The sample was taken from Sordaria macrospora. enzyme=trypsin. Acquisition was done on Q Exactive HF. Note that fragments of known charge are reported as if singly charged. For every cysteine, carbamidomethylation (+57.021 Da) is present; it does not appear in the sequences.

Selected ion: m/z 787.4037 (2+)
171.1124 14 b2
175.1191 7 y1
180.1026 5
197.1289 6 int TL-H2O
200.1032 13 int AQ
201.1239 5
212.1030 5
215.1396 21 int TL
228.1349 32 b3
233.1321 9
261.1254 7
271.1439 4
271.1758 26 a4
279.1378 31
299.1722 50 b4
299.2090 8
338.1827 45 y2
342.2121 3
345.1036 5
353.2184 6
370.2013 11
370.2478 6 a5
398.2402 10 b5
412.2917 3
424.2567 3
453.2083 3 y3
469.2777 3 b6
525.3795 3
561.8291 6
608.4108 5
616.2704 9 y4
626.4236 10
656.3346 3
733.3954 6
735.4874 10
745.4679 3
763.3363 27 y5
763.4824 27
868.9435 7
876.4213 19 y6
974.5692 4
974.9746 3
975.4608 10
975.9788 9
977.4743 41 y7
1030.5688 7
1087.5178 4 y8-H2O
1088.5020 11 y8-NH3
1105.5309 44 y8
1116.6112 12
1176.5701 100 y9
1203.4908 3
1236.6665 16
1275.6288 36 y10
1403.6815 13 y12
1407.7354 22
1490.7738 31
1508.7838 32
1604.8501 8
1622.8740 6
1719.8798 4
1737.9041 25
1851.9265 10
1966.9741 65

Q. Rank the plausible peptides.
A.
  VAGAVAQTLFYDYR - almost certain, 99%

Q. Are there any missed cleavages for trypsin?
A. No, none.